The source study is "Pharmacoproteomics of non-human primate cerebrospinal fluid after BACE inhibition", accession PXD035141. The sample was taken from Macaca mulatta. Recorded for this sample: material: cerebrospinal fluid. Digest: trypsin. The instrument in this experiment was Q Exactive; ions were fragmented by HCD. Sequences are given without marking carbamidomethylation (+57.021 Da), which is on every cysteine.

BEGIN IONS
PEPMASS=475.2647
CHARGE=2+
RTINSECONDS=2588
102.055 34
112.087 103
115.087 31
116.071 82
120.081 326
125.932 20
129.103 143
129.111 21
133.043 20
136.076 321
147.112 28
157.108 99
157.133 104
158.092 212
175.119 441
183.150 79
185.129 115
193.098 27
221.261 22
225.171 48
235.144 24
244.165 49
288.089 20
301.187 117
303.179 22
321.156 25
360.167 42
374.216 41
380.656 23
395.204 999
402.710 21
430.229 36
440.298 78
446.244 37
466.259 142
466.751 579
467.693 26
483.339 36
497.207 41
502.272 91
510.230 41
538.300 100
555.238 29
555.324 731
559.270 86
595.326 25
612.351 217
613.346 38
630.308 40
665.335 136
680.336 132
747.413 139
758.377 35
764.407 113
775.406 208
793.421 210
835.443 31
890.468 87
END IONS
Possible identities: {"RLGLDGYR": "99%"}
Formula: C41H68N14O12
Calculated monoisotopic mass: 948.5141 Da
Precursor error: +0.8 ppm
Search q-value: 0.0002
Species: Macaca mulatta
Neutral mass: 948.515 Da
Order taken from the database: G3-L4
Annotation: 112.087 (Imm-R-NH3), 129.111 (a1), 136.076 (Imm-Y), 157.108 (y1-H2O), 158.092 (y1-NH3), 175.119 (y1), 321.156 (y2-NH3), 395.204 (y3), 440.298 (b4), 466.259 (prec-H2O^2), 466.751 (prec-NH3^2), 510.230 (y4), 538.300 (b5-NH3), 555.324 (b5), 612.351 (b6), 680.336 (y6), 747.413 (a7), 758.377 (b7-NH3), 775.406 (b7), 793.421 (y7)